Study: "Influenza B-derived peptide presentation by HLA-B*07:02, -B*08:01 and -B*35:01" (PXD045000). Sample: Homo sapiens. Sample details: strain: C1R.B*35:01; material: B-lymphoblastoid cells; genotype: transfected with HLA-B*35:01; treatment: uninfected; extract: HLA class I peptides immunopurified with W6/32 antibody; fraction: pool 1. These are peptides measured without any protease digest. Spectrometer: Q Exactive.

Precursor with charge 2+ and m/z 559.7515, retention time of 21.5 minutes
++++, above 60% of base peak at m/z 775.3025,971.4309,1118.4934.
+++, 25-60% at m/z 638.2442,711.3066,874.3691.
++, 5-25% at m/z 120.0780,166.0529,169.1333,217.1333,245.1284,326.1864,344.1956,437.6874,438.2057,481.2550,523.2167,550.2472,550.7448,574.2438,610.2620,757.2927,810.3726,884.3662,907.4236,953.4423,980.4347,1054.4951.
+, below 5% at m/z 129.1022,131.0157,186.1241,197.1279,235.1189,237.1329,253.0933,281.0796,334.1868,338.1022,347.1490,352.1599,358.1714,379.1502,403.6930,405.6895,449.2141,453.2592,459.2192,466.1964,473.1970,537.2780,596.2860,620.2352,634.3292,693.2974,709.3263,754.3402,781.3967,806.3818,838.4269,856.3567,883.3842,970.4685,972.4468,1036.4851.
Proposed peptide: FPVHDGKGDM(ox) (99%)
Mods: oxidation on M10
Formula: C48H71N13O16S
Calculated monoisotopic mass: 1117.4862 Da
Precursor mass error: +2.0 ppm
Species: Homo sapiens
Observed mass: 1117.488 Da
Peak labels: 166.05: y1+, 169.13: PV-CO internal, 186.12: GK internal, 197.13: PV internal, 217.13: a2+, 237.13: VH internal, 245.13: b2+, 253.09: HD internal, 281.08: y2+, 326.19: b3-H2O+, 334.19: PVH internal, 338.10: y3+, 344.20: b3+, 352.16: VHD internal, 358.17: DGKG internal, 379.15: y7-H2O++, 405.69: y8-CH4SO++, 437.69: y8++, 438.21: HDGK internal, 449.21: PVHD internal, 453.26: a4+, 459.22: y5-CH4SO+, 466.20: y4+, 481.26: b4+, 523.22: y5+, 550.74: precursor-H2O++, 574.24: y6-CH4SO+, 596.29: b5+, 620.24: y6-H2O+, 634.33: PVHDGK internal, 638.24: y6+, 711.31: y7-CH4SO+, 757.29: y7-H2O+, 775.30: y7+, 781.40: b7+, 810.37: y8-CH4SO+, 838.43: b8+, 856.36: y8-H2O+, 874.37: y8+, 907.42: y9-CH4SO+, 953.44: b9+, 971.43: y9+, 1118.49: precursor+